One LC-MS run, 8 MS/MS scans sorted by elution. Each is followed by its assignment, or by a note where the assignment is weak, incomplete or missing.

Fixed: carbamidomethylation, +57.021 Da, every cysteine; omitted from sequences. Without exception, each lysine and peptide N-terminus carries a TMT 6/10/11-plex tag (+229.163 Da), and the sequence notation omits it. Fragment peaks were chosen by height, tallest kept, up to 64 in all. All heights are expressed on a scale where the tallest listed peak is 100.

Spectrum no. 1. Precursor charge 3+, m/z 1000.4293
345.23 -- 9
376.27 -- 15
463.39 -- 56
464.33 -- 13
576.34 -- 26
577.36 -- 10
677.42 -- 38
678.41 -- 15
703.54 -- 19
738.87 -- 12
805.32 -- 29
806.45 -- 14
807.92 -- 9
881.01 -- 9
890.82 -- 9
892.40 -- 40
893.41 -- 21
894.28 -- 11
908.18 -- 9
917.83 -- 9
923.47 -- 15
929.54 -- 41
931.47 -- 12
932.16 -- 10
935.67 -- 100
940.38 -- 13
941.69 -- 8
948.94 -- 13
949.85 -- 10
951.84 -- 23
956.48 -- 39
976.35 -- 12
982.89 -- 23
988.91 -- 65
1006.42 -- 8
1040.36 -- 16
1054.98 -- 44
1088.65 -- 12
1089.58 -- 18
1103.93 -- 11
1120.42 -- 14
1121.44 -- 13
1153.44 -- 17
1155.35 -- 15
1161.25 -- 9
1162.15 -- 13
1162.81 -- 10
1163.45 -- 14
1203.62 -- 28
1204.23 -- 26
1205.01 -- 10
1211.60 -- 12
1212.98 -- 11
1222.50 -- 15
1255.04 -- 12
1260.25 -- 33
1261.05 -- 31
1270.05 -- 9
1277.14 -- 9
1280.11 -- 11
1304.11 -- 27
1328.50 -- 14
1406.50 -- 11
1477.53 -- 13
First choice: DSHS(ph)S(ph)EEDEASSQTDLSQTISK, probability 25% / DS(ph)HSS(ph)EEDEASSQTDLSQTISK, probability 20% / DS(ph)HS(ph)SEEDEASSQTDLSQTISK, probability 20%
Positional isomers that this scan does not fully resolve.
Measured neutral mass: 2998.266 Da
Fragment annotation for the first candidate: b15-H2O 2+ 988.91, y2 463.39, y6 892.40, y4 677.42, b20-H2O 2+ 1260.25, b5-H3PO4 or y5 805.32, y9-H2O or b19-H2O 2+ 1203.62, y3 576.34, y6 isotope 893.41, y1 376.27, y4 isotope 678.41, y8 1120.42, y21 2+ 1328.50, b19-H3PO4 2+ 1163.45, y2 isotope 464.33, b18 2+ 1162.15, b15-H3PO4 2+ 948.94, b14 2+ 940.38, b14-H2O 2+ 931.47, b10 2+ 738.87, y3 isotope 577.36, b7 1161.25, b13-H2O 2+ 881.01, b1 345.23

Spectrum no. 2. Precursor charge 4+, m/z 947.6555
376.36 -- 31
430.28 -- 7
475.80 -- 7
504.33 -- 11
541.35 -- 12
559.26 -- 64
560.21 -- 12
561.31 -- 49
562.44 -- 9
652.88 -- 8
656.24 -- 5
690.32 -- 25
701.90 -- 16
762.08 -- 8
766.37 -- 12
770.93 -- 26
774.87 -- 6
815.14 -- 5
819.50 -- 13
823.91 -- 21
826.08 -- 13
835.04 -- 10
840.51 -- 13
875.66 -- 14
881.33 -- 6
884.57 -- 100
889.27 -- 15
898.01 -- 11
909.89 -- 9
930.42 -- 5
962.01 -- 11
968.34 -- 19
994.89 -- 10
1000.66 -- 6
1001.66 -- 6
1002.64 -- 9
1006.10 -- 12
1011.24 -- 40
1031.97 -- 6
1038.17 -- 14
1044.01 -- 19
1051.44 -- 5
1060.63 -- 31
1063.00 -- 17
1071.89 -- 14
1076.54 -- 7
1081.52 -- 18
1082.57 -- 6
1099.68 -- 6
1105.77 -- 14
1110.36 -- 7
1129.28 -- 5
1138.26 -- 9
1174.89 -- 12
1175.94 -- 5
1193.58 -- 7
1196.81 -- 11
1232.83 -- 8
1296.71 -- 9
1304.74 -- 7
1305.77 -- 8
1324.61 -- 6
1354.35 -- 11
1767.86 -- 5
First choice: AEEPPSQLDQDTQVQDMDEGS(ph)DDEEEGQK, probability 99%
Chemical formula: C144[13C]8H238N37[15N]2O69PS
Calculated mass: 3786.5981 Da
Cleavages seen: 21 of 28
Measured neutral mass: 3786.593 Da
Fragment annotation: b14 2+ 884.57, b3 559.26, y3 561.31, y15 2+ 1011.24, y1 376.36, y16 2+ 1060.63, b12 2+ 770.93, y4 690.32, y12 2+ 823.91, b7 968.34, b8 1081.52, y10 2+ 701.90, y13 2+ 889.27, b14-H2O 2+ 875.66, b17 2+ 1071.89, y5 819.50, b6 or y13-H3PO4 2+ 840.51, b16 2+ 1006.10, b3 isotope 560.21, y11 2+ 766.37, y18 2+ 1174.89, b3-H2O or b8 2+ 541.35, y21 2+ or b22-H2O 2+ 1354.35, y15-H3PO4 2+ 962.01, b9 1196.81, y14-H3PO4 2+ 898.01, y2 504.33, b13 2+ 835.04, y20 2+ or b21-H2O 2+ 1296.71, y3 isotope 562.44, b21 2+ 1305.77, y10-H3PO4 2+ 652.88, y19 2+ 1232.83, b2 430.28, y10-H3PO4 1304.74, b19 2+ 1193.58, b10 1324.61, y12-H3PO4 2+ 774.87, b8 isotope 1082.57, b14 1767.86, y16-H2O 2+ 1051.44, b18 2+ 1129.28, y6-H2O 930.42, b4 656.24

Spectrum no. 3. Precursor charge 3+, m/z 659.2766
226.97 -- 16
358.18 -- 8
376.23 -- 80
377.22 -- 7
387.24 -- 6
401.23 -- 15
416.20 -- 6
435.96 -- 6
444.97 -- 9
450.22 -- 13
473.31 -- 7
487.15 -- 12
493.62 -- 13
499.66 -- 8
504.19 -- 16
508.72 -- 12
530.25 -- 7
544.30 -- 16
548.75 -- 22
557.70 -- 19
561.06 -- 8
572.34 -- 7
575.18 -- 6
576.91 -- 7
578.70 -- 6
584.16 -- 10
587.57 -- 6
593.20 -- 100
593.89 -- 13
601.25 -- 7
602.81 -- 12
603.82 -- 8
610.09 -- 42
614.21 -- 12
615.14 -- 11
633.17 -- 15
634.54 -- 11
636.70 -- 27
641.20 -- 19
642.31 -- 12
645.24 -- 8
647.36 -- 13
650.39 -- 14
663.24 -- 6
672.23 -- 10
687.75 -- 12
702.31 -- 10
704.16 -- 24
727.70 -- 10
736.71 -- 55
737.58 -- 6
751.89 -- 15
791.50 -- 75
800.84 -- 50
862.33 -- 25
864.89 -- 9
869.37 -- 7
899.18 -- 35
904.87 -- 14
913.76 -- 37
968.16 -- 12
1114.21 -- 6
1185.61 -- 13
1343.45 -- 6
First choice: FES(ph)PESQASAEQPEM, probability 99%
Chemical formula: C77[13C]4H124N18[15N]O34PS
Calculated mass: 1974.8121 Da
Cleavages seen: 8 of 14
Measured neutral mass: 1974.808 Da
Fragment annotation: b8 2+ 593.20, y3 376.23, b11 2+ 736.71, b12 2+ 800.84, b14 2+ 913.76, b5 899.18, b9 2+ 636.70, y8 862.33, y6 704.16, b7-H2O 2+ 548.75, b7 2+ 557.70, y4 504.19, b8-H3PO4 2+ 544.30, b12-H3PO4 2+ 751.89, y5 633.17, b14-H2O 2+ 904.87, b8 1185.61, b11-H3PO4 2+ 687.75, y4-NH3 487.15, b7-H3PO4 2+ 508.72, b8-H2O 2+ 584.16, b10 2+ or b4-H3PO4 672.23, b11-H2O 2+ 727.70, b14-H3PO4 2+ 864.89, a3 645.24, y3-H2O 358.18, y10-H2O 2+ 530.25, b7 1114.21, b10-H2O 2+ 663.24, b3-H3PO4 575.18, b10 1343.45, y7-H2O 2+ 387.24

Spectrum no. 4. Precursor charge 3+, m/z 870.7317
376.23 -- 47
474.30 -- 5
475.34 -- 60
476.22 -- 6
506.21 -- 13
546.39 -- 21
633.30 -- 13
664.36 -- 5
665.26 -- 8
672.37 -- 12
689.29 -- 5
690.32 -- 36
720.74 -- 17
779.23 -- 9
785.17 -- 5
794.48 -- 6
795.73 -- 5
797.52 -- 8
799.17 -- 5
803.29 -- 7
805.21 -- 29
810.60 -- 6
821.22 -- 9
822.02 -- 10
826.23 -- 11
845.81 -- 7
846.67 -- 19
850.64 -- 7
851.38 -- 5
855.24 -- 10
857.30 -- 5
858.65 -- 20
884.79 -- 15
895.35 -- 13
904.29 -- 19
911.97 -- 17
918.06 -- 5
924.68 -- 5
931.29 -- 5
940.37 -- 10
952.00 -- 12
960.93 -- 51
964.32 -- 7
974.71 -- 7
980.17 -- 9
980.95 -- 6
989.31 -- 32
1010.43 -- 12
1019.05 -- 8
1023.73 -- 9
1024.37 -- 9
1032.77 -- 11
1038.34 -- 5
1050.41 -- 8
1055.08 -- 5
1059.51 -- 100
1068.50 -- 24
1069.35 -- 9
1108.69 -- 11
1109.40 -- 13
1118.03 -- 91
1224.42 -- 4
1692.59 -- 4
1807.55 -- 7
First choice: YLSADSGDADDS(ph)DADLGSAVK, probability 98%
Chemical formula: C100[13C]8H171N24[15N]2O46P
Calculated mass: 2609.1787 Da
Cleavages seen: 12 of 20
Measured neutral mass: 2609.173 Da
Fragment annotation: b19-H2O 2+ 1059.51, b20 2+ 1118.03, y2 475.34, b16 2+ 960.93, y1 376.23, y5 690.32, b17 2+ 989.31, b19 2+ 1068.50, y3 546.39, b14 2+ 846.67, b15 2+ 904.29, b16-H3PO4 2+ 911.97, a7 or b15-H2O 2+ 895.35, y4 633.30, b2 506.21, b9 or y20 2+ 1109.40, y5-H2O 672.37, a8 1010.43, b16-H2O 2+ 952.00, b18 2+ 1032.77, b15-H3PO4 2+ 855.24, b17-H3PO4 2+ 940.37, b5 779.23, b18-H2O 2+ 1023.73, y6 803.29, b15 1807.55, y2 isotope 476.22, y17-H3PO4 2+ 924.68, b4 664.36, b8 1038.34, b10 1224.42, b14 1692.59

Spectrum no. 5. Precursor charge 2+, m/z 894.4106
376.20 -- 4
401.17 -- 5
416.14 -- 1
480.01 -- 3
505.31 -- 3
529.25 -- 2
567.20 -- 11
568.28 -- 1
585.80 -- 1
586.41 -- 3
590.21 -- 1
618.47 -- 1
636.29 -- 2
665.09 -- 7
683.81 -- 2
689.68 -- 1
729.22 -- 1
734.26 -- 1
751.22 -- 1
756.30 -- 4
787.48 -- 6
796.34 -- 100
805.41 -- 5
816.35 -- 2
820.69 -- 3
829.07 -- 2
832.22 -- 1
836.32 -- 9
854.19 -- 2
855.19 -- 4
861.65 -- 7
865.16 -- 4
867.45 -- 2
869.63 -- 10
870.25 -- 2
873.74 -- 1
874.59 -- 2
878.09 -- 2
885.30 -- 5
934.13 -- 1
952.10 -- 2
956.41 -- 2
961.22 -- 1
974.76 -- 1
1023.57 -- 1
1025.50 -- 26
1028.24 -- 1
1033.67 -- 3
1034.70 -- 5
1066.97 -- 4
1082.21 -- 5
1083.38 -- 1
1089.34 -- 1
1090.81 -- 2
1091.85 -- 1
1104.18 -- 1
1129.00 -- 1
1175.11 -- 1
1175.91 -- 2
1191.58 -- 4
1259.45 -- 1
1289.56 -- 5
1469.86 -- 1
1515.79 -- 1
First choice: GEIGGLSLS(ph)PS(ph)PER, probability 98%
Chemical formula: C67[13C]4H121N18[15N]O30P2
Calculated mass: 1786.8107 Da
Cleavages seen: 6 of 13
Measured neutral mass: 1786.807 Da
Fragment annotation: b9-H3PO4 1025.50, y5-H3PO4 567.20, y5 665.09, y3 401.17, parent-H2O 2+ 885.30, b11-H3PO4 1289.56, b6 756.30, b4 586.41, b8 956.41, b3 529.25, y6-H3PO4 734.26

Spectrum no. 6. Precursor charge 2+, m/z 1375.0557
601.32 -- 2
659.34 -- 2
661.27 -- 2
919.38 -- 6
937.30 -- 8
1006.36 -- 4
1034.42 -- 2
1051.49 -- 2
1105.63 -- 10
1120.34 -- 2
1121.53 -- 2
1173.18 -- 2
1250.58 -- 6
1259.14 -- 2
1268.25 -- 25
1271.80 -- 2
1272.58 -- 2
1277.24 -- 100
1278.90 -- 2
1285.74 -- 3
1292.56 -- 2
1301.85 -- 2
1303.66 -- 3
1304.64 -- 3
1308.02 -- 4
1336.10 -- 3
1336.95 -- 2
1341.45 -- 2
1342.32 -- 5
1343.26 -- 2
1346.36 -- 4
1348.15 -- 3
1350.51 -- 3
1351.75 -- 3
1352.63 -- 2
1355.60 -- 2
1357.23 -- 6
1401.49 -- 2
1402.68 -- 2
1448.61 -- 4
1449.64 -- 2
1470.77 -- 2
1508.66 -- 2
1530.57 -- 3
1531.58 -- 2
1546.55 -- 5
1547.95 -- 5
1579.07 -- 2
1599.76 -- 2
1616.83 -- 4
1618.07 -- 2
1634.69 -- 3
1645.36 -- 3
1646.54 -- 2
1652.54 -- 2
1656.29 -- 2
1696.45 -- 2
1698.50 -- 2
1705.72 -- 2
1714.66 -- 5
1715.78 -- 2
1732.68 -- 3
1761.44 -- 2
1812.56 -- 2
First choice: TAAGEYDS(ph)VS(ph)ESEDEEMLEIR, probability 85%
Chemical formula: C104[13C]4H172N25[15N]O51P2S
Calculated mass: 2748.0965 Da
Cleavages seen: 6 of 20
Measured neutral mass: 2748.097 Da
Fragment annotation: b9-H3PO4 1105.63, b7 937.30, y10 1250.58, y12 1546.55, y14-H3PO4 1714.66, b8-H3PO4 1006.36, y12-H3PO4 1448.61, b14-H3PO4 1732.68, y8 1034.42, b10-H3PO4 1272.58, b11-H3PO4 1401.49, b5 659.34, y14-H3PO4 isotope 1715.78, y5 661.27, b11-H3PO4 isotope 1402.68, y12-H3PO4 isotope 1449.64

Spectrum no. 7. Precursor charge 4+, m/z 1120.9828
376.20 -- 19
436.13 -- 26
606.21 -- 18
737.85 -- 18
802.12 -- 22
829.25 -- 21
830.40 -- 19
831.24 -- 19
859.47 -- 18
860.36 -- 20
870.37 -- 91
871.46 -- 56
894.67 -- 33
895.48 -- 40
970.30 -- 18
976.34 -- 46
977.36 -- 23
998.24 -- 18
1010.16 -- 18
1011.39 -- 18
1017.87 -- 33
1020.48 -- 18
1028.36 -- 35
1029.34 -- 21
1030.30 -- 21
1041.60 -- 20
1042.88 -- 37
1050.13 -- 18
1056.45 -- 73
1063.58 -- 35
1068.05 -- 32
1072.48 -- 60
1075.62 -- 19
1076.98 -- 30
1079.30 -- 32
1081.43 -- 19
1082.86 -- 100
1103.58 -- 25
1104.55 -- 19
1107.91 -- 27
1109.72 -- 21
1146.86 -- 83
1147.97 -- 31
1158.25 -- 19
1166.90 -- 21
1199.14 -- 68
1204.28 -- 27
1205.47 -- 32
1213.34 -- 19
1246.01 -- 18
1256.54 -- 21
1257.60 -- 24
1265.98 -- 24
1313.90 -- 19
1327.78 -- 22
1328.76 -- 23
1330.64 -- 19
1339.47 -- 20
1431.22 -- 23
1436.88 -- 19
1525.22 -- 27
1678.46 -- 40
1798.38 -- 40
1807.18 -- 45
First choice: HTSDY(ph)EDTDTEGGAYTDQELDETLNDEVGTPPESAITR, probability 55% / HTSDYEDT(ph)DTEGGAYTDQELDETLNDEVGTPPESAITR, probability 10% / HTS(ph)DYEDTDTEGGAYTDQELDETLNDEVGTPPESAITR, probability 10% / HTSDYEDTDT(ph)EGGAYTDQELDETLNDEVGTPPESAITR, probability 5%
Positional isomers that this scan does not fully resolve.
Measured neutral mass: 4479.902 Da
Fragment annotation for the first candidate: y8 870.37, y8 isotope 871.46, b15 2+ 976.34, y10 1028.36, b14 2+ 894.67, y23 2+ 1265.98, b11 2+ 802.12, y10 isotope 1029.34, y12 1256.54, b12 2+ 831.24, b19 2+ 1213.34, b13 2+ 859.47, b10 2+ 737.85

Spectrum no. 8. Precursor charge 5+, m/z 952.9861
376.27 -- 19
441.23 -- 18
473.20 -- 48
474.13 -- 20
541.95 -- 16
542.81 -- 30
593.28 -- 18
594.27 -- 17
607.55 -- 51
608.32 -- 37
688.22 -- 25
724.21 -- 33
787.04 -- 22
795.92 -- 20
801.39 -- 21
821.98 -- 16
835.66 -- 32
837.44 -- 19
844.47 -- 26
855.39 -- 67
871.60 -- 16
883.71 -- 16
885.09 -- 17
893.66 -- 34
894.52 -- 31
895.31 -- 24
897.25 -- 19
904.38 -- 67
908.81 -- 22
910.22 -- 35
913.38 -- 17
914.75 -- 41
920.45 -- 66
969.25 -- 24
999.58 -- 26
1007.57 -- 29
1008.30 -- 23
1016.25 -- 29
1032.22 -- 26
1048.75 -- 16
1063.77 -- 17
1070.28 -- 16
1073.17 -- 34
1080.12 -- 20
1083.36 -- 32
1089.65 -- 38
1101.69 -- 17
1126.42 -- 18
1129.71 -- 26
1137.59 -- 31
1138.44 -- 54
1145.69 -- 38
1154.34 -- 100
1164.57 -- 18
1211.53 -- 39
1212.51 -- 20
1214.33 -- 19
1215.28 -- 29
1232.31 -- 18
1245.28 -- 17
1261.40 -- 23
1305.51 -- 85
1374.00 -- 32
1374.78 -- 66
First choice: FSEMMNNMGGDEDVDLPEVDGADDDSQDS(ph)DDEKM(ox)PDLE, probability 50% / FSEMMNNMGGDEDVDLPEVDGADDDS(ph)QDSDDEKM(ox)PDLE, probability 40%
Positional isomers that this scan does not fully resolve.
Measured neutral mass: 4759.894 Da
Fragment annotation for the first candidate: b5 855.39, y4 473.20, y19 2+ 1211.53, b4 724.21, b7 1083.36, y22 2+ 1374.00, b6 969.25, y20 2+ 1261.40, y4 isotope 474.13, b8 1214.33, y3 376.27, b3 593.28

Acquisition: The sample material stems from Homo sapiens. The study examines how short (3 h) amino acid withdrawal remodels the phosphoproteome of cytosolic and nuclear fractions of HEK293T cells. Fractionated samples from fed and starved cells were combined by TMT labelling, enriched for phosphopeptides and split into high-pH fractions. The sample: strain: HEK293T; material: cells; extract: phosphopeptide enrichment (Fe-NTA); fraction: 2. Proteins were digested with trypsin. Spectra were acquired by CID fragmentation; the instrument was Orbitrap Fusion Lumos. Expect fragment mass errors of up to 0.5 m/z.